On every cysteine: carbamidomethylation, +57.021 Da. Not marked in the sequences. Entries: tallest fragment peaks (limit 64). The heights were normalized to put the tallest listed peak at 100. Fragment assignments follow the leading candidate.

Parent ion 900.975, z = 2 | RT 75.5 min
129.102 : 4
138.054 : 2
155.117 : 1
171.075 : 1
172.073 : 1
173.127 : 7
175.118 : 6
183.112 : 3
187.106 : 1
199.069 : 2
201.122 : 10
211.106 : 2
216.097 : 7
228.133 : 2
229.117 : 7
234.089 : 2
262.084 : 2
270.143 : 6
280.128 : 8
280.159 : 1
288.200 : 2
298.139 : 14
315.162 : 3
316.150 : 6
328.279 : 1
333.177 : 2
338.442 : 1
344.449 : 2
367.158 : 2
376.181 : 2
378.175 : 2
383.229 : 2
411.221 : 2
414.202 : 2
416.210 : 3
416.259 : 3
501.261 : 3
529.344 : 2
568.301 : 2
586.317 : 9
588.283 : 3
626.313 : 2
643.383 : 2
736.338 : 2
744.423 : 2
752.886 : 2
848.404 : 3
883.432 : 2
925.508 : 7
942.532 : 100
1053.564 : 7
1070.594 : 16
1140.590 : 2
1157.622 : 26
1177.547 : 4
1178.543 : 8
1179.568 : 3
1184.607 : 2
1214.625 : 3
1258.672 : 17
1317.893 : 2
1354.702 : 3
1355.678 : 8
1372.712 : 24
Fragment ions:
175.118,y1
288.200,y2
416.259,y3
529.344,y4
643.383,y5
744.423,y6
942.532,y8
1070.594,y9
1157.622,y10
1258.672,y11
1372.712,y12
229.117,b2
316.150,b3
925.508,y8-NH3
1053.564,y9-NH3
1140.590,y10-NH3
1354.702,y12-H2O
1355.678,y12-NH3
211.106,b2-H2O
298.139,b3-H2O
411.221,b4-H2O
626.313,b6-H2O
201.122,a2
187.106,int(VS)
216.097,int(NT)
228.133,int(IN)
315.162,int(SIN)
416.210,int(SINT)
Possible peptides:
#1 EVSINTSQPTTNIQIR (confidence 99%)
Modified residues: none
Molecular formula: C75H129N23O28
Theoretical neutral mass: 1799.9377 Da
Intensity explained: 74%
Cleavages seen: 13 of 15
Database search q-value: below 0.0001
Protein match: SHP1 (MEDL_49319, A0A8S3TZW6)
Location: 292-307
Measured neutral mass: 1799.935 Da

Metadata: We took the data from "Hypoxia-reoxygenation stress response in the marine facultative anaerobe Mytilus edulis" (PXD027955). The sample analysed here came from Mytilus edulis. Experimental condition: material: digestive gland mitochondria; extract: phosphoprotein enrichment; treatment: hypoxia-reoxygenation (10 min anoxia, 15 min reoxygenation). Proteolysis: trypsin. The instrument used was Q Exactive.